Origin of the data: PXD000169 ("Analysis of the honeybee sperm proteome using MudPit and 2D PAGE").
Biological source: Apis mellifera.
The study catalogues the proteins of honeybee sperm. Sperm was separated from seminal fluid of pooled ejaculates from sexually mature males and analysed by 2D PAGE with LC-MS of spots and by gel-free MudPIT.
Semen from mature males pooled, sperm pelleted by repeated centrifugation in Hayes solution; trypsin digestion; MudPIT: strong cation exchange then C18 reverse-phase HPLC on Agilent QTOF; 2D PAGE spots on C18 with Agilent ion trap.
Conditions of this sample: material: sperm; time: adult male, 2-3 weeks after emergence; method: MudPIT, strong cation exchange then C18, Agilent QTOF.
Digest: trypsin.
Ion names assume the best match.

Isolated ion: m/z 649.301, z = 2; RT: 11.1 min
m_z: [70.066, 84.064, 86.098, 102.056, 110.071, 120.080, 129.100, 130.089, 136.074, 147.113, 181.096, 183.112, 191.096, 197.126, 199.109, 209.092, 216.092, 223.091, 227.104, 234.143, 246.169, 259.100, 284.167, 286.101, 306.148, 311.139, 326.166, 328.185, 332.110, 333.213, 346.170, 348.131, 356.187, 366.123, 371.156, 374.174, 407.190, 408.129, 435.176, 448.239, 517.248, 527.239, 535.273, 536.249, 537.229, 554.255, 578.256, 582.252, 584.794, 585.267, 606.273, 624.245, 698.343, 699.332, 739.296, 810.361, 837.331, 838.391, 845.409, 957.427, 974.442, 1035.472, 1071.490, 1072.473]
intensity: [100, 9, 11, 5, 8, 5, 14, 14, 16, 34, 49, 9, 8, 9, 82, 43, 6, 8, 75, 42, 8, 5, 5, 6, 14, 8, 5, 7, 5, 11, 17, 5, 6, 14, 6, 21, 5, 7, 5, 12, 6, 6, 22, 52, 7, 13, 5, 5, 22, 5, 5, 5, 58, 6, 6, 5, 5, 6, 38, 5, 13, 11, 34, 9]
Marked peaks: {"147.113": "y1", "234.143": "y2", "333.213": "y3", "448.239": "y4", "535.273": "y5", "698.343": "y6", "845.409": "y7", "974.442": "y8", "1071.490": "y9", "536.249": "y9²⁺", "584.794": "y10²⁺", "227.104": "b2", "129.100": "y1-H2O", "130.089": "y1-NH3", "517.248": "y5-H2O", "957.427": "y8-NH3", "527.239": "y9-H2O²⁺", "209.092": "b2-H2O", "306.148": "b3-H2O", "435.176": "b4-H2O", "582.252": "b5-H2O", "102.056": "a1", "199.109": "a2", "311.139": "int(FY)", "374.174": "int(PEF)", "537.229": "int(PEFY)", "739.296": "int(PEFYSD)", "70.066": "P immonium", "120.080": "F immonium", "136.074": "Y immonium"}
Peptide: EPPEFYSDVSK
ID confidence: 0.99
Close rivals: none found
Mods: none
Intensity explained: 73%
Bond coverage: 10 of 10
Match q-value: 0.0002
Observed mass: 1296.587 Da
Termini: one end was not made by the enzyme
Stretches of unproven order: none